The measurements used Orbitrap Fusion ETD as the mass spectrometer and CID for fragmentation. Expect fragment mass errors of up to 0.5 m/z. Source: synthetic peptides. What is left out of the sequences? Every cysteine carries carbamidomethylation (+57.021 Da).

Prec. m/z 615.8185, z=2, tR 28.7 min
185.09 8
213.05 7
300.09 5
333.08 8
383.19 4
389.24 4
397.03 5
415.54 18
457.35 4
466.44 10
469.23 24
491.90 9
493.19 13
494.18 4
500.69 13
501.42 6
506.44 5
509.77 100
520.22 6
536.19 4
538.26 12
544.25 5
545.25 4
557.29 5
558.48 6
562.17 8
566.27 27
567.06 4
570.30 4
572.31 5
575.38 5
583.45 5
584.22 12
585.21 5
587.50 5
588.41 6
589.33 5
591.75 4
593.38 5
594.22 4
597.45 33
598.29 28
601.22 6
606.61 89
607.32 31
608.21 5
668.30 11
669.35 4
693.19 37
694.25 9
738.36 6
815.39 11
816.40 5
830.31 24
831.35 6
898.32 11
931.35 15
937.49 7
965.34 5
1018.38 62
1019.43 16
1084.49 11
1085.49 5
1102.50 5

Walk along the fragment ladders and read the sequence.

The precursor at m/z 615.8185, charge 2+, has a neutral mass of 1229.622 Da.

The y ions, taken from the C-terminus, build up from water plus a proton (19.018):
y2 333.08: +314.06 = a mass that would fit K/Q + W
y3 493.19: +160.11 = C(+57.02)
y5 693.19: +200.00 = a mass that would fit A + E, or L/I + S, or T + V
y6 830.31: +137.12 = H
y7 931.35: +101.04 = T
y8 1018.38: +87.03 = S
Spacing between the final y ion and MH+: 212.25 = a mass that would fit D + P, or L/I + V

Take a proton (1.007) as the start and read the b series from the N-terminus:
b2 213.05: +212.04 = a mass that would fit D + P, or L/I + V
b3 300.09: +87.04 = S
b5 538.26: +238.17 = a mass that would fit H + T
b7 738.36: +200.10 = a mass that would fit A + E, or L/I + S, or T + V
b8 898.32: +159.96 = C(+57.02)
b9 1084.49: +186.17 = W
Delta mass, final b ion to full peptide (MH+ minus water): 128.13 = K/Q

What the steps support is <gap 212.04>STH<gap 200.10>CW(K/Q); they leave the rest open.

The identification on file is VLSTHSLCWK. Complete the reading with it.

- VL: calculated 212.152, observed 212.04
- SL: calculated 200.116, observed 200.10
The peptide's calculated mass is 1229.623 Da.

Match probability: 99%
Identified fragments: 185.09 a2, 213.05 b2, 300.09 b3, 333.08 y2, 383.19 b4-18, 415.54 y6^2, 466.44 y7^2, 493.19 y3, 494.18 y3 isotope, 500.69 y8-18^2, 509.77 y8^2, 520.22 b5-18, 538.26 b5, 566.27 y9^2, 606.61 precursor-18^2, 693.19 y5, 694.25 y5 isotope, 738.36 b7, 830.31 y6, 831.35 y6 isotope, 898.32 b8, 931.35 y7, 1018.38 y8, 1019.43 y8 isotope, 1084.49 b9, 1085.49 b9 isotope